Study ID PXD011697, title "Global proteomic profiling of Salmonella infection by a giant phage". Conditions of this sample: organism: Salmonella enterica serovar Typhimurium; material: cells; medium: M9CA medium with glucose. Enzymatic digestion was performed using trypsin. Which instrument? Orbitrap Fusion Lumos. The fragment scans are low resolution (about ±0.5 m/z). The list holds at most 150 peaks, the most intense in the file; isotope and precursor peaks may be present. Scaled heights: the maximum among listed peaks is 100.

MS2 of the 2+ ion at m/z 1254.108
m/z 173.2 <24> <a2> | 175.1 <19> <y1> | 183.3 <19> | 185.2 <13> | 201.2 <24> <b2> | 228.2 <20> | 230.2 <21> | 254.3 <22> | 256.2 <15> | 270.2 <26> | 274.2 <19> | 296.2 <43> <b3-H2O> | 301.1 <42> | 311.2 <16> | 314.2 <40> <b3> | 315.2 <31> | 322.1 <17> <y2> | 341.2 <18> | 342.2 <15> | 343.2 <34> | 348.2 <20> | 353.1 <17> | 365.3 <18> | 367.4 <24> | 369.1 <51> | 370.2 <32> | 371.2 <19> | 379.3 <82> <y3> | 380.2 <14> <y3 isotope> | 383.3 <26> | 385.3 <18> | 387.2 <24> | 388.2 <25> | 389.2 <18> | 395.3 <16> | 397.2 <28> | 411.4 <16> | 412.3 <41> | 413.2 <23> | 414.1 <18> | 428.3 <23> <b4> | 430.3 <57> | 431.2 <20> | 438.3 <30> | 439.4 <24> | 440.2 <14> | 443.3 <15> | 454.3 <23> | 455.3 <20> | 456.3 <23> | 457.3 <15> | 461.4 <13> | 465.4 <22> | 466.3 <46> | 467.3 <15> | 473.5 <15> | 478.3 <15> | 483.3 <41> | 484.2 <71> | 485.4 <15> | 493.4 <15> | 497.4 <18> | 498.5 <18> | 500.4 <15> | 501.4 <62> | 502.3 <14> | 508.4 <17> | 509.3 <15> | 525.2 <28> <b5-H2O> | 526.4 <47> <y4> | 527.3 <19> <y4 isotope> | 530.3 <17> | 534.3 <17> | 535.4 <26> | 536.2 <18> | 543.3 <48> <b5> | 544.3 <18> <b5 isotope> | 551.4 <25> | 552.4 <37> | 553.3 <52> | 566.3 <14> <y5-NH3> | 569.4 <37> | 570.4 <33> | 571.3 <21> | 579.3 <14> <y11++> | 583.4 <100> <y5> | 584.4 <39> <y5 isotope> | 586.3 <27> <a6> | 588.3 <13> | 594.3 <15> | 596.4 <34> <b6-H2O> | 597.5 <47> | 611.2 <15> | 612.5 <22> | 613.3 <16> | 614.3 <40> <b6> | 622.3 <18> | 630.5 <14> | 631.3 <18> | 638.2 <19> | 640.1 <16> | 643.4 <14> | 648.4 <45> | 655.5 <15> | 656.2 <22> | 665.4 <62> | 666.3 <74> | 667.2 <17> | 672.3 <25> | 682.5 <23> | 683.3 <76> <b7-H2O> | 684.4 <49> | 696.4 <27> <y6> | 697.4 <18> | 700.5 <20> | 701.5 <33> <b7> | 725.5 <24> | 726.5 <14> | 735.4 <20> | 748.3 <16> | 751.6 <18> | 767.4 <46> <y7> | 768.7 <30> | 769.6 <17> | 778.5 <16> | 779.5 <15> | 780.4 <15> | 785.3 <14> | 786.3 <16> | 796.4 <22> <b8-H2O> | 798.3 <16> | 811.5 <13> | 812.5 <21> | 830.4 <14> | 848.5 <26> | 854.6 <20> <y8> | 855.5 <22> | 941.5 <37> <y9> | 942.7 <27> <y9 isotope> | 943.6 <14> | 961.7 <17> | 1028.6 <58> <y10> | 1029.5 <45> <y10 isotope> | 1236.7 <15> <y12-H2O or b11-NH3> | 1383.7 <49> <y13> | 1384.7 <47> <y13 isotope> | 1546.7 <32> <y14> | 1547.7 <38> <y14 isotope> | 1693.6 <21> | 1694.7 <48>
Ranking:
#1 LSLNDASLFYEPESSSALGFGFR (99%)
Modifications: none
Molecular formula: C114H167N27O37
Calculated monoisotopic mass: 2506.2016 Da
Share of listed intensity explained: 32%
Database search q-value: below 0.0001
Measured neutral mass: 2506.201 Da
Residues whose order the peaks leave open: L1-S2, L8-F9, E11-P12